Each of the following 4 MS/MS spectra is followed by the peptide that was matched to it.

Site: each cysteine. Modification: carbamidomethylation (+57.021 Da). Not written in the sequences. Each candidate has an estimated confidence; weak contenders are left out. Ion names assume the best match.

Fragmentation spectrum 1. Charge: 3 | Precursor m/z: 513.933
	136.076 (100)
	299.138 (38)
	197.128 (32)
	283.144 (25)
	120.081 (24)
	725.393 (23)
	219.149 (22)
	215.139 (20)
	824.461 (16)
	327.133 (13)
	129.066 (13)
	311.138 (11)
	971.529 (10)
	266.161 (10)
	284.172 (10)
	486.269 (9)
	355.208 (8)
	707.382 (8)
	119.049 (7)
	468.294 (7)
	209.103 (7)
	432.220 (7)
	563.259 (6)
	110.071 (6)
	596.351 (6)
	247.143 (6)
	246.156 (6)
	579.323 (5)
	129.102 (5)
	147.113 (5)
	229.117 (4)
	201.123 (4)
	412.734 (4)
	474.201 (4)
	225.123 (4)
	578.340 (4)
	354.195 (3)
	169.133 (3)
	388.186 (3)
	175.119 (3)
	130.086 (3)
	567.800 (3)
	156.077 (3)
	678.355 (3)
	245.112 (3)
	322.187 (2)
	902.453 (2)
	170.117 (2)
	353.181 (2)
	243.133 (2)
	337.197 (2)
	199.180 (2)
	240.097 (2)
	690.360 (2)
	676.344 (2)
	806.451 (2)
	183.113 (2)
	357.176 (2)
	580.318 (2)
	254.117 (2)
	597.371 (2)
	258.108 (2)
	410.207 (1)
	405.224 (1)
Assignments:
y1 +K	147.113
y2 +H	284.172
y3 +A	355.208
y4 +L	468.294
y5 +Q	596.351
y6 +E	725.393
y7 +V	824.461
y7²⁺	412.734
y8 +F	971.529
y8²⁺	486.269
y9²⁺ +Y	567.800
b2 +EI	243.133
y1-H2O	129.102
y1-NH3	130.086
y2-H2O	266.161
y3-H2O	337.197
y5-NH3	579.323
y6-H2O	707.382
y6-H2O²⁺	354.195
y7-H2O	806.451
b2-H2O	225.123
b3-H2O	388.186
a2	215.139
int VE-CO	201.123
int AH	209.103
int FV-CO	219.149
int VE	229.117
int EQ-H2O	240.097
int FV	247.143
int EQ	258.108
int YF-CO	283.144
int YY-CO	299.138
int YF	311.138
int LAH	322.187
int YY	327.133
int VEQ	357.176
int YFV	410.207
int YYF	474.201
Imm-H	110.071
Imm-F	120.081
Imm-Y	136.076
Peptide: EIYYFVEQLAHK, probability 99%
Bond coverage: 10 of 11
Observed mass: 1538.777 Da

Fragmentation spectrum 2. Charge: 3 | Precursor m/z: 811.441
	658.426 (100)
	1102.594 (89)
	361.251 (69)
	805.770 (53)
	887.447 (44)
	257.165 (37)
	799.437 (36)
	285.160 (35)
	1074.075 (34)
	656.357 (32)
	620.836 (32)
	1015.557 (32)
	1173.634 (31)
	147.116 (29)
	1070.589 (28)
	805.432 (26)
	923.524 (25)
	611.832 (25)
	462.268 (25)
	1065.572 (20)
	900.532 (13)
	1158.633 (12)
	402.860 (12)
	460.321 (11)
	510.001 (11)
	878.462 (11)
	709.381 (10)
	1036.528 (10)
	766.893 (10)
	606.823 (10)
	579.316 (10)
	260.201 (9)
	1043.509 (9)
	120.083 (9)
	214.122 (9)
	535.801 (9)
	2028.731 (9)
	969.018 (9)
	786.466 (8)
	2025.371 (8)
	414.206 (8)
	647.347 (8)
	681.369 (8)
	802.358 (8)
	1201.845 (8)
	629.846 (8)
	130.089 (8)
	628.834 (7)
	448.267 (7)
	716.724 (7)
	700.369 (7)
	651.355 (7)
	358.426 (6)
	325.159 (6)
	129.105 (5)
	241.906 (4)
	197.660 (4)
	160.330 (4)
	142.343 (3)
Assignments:
y1 +K	147.116
y2 +I	260.201
y3 +T	361.251
y4 +V	460.321
y6 +PT	658.426
y8 +NQ	900.532
y9 +D	1015.557
y10 +S	1102.594
y11 +A	1173.634
y13²⁺ +ST	681.369
y1-H2O	129.105
y1-NH3	130.089
y12-H2O²⁺	628.834
p-NH3³⁺	805.770
Imm-F	120.083
Peptide: [Acetyl]-VPTKKSQIFSTASDNQPTVTIK, probability 99%
Bond coverage: 10 of 21
Observed mass: 2431.301 Da

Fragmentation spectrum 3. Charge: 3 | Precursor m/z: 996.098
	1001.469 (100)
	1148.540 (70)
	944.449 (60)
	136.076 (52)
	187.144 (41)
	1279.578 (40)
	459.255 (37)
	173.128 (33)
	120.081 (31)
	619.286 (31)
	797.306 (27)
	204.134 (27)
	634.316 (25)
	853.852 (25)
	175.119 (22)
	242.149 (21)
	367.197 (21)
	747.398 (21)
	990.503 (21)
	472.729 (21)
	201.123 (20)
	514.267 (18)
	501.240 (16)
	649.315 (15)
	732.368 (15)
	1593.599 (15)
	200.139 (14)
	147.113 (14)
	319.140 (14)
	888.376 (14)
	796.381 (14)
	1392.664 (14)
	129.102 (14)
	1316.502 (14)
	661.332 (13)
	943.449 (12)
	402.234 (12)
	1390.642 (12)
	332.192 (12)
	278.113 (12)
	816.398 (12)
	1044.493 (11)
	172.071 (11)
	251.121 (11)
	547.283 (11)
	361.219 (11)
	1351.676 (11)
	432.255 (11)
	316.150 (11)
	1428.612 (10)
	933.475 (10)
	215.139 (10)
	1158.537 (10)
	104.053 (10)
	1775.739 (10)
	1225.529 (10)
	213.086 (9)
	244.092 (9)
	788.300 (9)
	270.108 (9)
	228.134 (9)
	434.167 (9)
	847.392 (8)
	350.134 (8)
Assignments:
y1 +K	147.113
y4 +PGT	402.234
y5 +G	459.255
y6 +C	619.286
y7 +I	732.368
y8 +D	847.392
y9 +P	944.449
y9²⁺	472.729
y10 +G	1001.469
y10²⁺	501.240
y11 +F	1148.540
y12 +M	1279.578
y13 +I	1392.664
b2 +SL	201.123
b3 +D	316.150
b12	1316.502
b14 +YN	1593.599
b14²⁺	797.306
b15²⁺ +I	853.852
y1-H2O	129.102
b14-H2O²⁺	788.300
a2	173.128
int NI-CO	200.139
int PD	213.086
int NI	228.134
int DQ	244.092
int GPD	270.108
int YN	278.113
Imm-M	104.053
Imm-F	120.081
Imm-Y	136.076
Peptide: SLDQTDMHGDSEYNIMFGPDICGPGTK selected as M+1, probability 90%
Bond coverage: 14 of 26
Observed mass: 2985.272 Da (M+1 peak)

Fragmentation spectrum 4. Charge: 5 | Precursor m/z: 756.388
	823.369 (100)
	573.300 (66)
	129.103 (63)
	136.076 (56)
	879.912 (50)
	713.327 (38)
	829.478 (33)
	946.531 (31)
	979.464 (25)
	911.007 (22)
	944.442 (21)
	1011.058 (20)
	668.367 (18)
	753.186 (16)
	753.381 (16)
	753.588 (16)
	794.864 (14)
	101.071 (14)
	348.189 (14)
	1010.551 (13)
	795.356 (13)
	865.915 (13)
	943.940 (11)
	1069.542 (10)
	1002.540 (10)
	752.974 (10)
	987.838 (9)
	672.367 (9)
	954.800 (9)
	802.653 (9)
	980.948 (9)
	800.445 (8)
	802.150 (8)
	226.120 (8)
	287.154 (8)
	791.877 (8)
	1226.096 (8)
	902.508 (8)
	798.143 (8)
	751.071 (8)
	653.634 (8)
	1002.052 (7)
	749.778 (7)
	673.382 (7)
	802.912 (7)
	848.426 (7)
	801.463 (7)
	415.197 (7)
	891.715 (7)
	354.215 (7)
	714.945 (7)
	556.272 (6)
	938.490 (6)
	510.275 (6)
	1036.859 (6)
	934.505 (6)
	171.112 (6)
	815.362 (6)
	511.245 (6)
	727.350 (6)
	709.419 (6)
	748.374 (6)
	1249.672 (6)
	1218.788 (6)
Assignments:
y3 +KNS	348.189
y5 +PQ	573.300
y5²⁺	287.154
y6 +V	672.367
y15²⁺	829.478
y16²⁺ +Y	911.007
y17²⁺ +A	946.531
y18²⁺ +Q	1010.551
b14²⁺	713.327
b15²⁺ +Y	794.864
b16²⁺ +G	823.369
b17²⁺ +L	879.912
b18²⁺ +Q	943.940
b19²⁺ +A	979.464
y5-NH3	556.272
y16-NH3²⁺	902.508
y18-NH3²⁺	1002.052
int LG	171.112
int PQ	226.120
int PQK	354.215
Imm-Q	101.071
Imm-Y	136.076
b18²⁺ isotope	944.442
y18²⁺ isotope	1011.058
Peptide: GGYKM[Oxidation]SGSGRELGEYGLQAYTEVKTVTVKVPQKNS, probability 90%
Bond coverage: 10 of 34
Observed mass: 3776.904 Da

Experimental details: Taxonomy: Homo sapiens. Frag. method: HCD.